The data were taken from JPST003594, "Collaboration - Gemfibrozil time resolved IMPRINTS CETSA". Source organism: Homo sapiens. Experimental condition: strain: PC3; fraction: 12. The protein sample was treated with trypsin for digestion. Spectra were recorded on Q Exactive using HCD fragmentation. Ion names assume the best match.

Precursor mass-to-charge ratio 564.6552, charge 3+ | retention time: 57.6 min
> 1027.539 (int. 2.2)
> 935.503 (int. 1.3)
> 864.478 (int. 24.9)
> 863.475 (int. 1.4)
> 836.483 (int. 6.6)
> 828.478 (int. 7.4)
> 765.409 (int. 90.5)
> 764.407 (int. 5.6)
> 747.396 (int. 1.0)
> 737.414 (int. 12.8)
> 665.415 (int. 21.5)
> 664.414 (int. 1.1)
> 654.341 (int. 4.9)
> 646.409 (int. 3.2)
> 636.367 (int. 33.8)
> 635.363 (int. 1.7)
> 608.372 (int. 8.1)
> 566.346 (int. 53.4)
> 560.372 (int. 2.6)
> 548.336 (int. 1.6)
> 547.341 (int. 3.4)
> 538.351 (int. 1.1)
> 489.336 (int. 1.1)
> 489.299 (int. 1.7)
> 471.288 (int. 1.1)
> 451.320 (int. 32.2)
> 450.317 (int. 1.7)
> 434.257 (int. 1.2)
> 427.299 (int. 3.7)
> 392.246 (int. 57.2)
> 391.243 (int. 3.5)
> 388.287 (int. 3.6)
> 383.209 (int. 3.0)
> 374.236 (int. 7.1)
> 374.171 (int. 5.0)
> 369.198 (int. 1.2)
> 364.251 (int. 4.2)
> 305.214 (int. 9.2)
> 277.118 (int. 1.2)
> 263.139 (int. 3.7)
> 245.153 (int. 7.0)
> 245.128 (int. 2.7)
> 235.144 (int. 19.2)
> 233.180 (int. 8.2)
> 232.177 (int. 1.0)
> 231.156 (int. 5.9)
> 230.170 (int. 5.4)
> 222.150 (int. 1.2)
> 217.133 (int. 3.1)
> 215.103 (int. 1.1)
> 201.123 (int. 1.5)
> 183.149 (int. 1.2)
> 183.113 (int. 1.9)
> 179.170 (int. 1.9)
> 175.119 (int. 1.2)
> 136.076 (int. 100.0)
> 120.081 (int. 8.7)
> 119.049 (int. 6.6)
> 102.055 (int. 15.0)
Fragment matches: 451.320 y1, 566.346 y2, 665.415 y3, 828.478 y4, 392.246 b1, 489.299 b2, 636.367 b3, 765.409 b4, 864.478 b5, 1027.539 b6, 548.336 y2-H2O, 471.288 b2-H2O, 747.396 b4-H2O, 364.251 a1, 608.372 a3, 737.414 a4, 836.483 a5, 215.103 int. VD, 217.133 int. PF-CO, 235.144 int. VY-CO, 245.128 int. PF, 263.139 int. VY, 277.118 int. FE, 374.171 int. PFE, 102.055 Imm-E, 120.081 Imm-F, 136.076 Imm-Y, 305.214 intact tag
What it could be: {"(tmtpro)-SPFEVYVDK(tmtpro)": "99%"}
PTMs: a TMTpro tag on the N-terminus and a TMTpro tag on K9
Mass error: +0.6 ppm
Explained intensity: 85%
Cleavages seen: 8 of 8
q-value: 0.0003
Source protein: Filamin-A (FLNA, P21333)